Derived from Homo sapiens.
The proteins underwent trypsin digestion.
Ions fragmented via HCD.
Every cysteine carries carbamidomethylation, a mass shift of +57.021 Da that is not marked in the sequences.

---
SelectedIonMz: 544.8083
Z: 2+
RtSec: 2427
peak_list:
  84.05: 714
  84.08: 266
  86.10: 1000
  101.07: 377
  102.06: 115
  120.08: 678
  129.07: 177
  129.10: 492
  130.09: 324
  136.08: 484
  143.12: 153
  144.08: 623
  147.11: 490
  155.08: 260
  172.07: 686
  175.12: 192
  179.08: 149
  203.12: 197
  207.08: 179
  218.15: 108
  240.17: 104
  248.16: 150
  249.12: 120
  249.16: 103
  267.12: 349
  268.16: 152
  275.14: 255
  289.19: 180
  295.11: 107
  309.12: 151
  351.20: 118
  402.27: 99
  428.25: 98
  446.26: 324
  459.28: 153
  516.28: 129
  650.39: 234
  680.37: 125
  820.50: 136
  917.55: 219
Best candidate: (+43.01)-QPGITFIAAK
Match confidence: 0.99
Modifications: carbamylation on the N-terminus
Chemical formula: C50H81N13O14
Calculated mass: 1087.6026 Da
Precursor mass error: -0.5 ppm
Matched intensity: 69%
Source protein: Cathepsin D (CTSD, P07339)
Neutral mass: 1087.602 Da
Labelled peaks:
m/z 86.10: immonium L/I
m/z 84.05: immonium Q-17
m/z 172.07: b1
m/z 120.08: immonium F
m/z 144.08: a1
m/z 129.10: y1-18
m/z 147.11: y1
m/z 101.07: immonium Q
m/z 130.09: y1-17
m/z 84.08: immonium K-17
m/z 155.08: internal-PG
m/z 650.39: y6
m/z 917.55: y9
m/z 289.19: y3
m/z 459.28: y9^2
m/z 268.16: internal-PGI
m/z 309.12: b3-17
m/z 820.50: y8
m/z 516.28: internal-PGITF
m/z 249.12: internal-TF
m/z 218.15: y2
m/z 402.27: y4